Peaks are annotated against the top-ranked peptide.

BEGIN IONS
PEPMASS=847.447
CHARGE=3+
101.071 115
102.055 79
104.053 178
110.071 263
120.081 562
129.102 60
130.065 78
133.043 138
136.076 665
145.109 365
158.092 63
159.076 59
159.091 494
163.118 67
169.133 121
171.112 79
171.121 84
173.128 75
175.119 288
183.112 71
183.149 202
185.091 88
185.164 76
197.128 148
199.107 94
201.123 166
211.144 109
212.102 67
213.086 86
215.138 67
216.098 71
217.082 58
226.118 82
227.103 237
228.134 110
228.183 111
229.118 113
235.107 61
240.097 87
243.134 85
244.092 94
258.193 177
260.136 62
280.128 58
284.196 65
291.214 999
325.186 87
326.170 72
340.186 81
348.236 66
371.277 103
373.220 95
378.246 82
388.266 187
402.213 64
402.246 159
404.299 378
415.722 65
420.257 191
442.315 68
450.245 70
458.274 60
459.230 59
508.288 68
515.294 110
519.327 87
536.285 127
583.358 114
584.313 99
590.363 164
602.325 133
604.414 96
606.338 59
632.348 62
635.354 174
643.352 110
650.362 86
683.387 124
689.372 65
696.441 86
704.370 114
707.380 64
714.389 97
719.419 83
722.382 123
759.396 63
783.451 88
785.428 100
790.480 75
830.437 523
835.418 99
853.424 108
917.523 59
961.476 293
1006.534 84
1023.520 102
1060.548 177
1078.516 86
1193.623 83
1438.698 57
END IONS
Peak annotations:
291.214  y1
404.299  y2
604.414  y4
402.213  b3
515.294  b4
602.325  b5
830.437  b7
961.476  b8
1060.548  b9
584.313  b5-H2O
683.387  b6-H2O
459.230  int VEMV
102.055  immonium E
104.053  immonium M
120.081  immonium F
145.109  intact tag
Ranked matches:
#1 (+144.10)-AEGISVEMVIVEDDSAFTVLK(+144.10) | 90%
PTMs: an iTRAQ 4-plex tag on the N-terminus and an iTRAQ 4-plex tag on K21 | Chemical formula: C107[13C]6H186N24[15N]2O37S | Calculated monoisotopic mass: 2539.3335 Da | Matched intensity: 31% | Bond coverage: 9 of 20 | Source protein: Triokinase/FMN cyclase (Tkfc, Q8VC30) | Neutral mass: 2539.319 Da | Order taken from the database: A1-G3, V6-E7, I10-F17, T18-V19

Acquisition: Source organism: Mus musculus. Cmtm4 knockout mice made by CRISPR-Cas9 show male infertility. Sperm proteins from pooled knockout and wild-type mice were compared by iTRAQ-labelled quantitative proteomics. Conditions of this sample: material: sperm; itraq mix: Cmtm4 knockout and wild type. The peptides come from proteins digested with trypsin. The instrument used was Q Exactive.